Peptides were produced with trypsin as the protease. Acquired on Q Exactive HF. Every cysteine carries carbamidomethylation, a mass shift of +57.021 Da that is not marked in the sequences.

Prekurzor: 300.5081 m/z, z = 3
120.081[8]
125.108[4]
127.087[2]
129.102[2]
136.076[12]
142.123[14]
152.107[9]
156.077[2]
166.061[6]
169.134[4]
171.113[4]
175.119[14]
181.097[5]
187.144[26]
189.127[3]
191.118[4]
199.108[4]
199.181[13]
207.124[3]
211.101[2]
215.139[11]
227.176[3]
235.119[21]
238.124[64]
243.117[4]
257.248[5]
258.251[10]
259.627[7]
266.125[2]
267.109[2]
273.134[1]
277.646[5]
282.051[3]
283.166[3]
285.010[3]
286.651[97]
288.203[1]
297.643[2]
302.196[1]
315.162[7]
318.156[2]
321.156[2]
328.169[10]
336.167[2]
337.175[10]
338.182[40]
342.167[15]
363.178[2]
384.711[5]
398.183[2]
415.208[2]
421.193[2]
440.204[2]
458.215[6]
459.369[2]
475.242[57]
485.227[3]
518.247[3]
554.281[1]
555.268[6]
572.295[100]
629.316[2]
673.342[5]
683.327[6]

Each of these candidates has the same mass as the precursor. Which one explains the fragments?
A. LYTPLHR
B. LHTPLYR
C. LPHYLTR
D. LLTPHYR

Select D (LLTPHYR). b and y ions with a match: 1 for A, 2 for B, 1 for C and 9 for D.

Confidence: 98%
Assignments: y1 175.12 | y2 338.18 | y3 475.24 | y3^2 238.12 | y4 572.30 | y4^2 286.65 | y5 673.34 | y5^2 337.18 | b2 227.18 | y2-17 321.16 | y3-17 458.22 | y4-18 554.28 | y4-17 555.27 | y5-18^2 328.17 | y6-18^2 384.71 | a2 199.18 | int. TP-28 171.11 | int. TP-18 181.10 | int. LT-28 187.14 | int. TP 199.11 | int. PH-28 207.12 | int. LT 215.14 | int. PH 235.12 | int. TPH-18 318.16 | int. TPH 336.17 | int. PHY 398.18 | imm. Y 136.08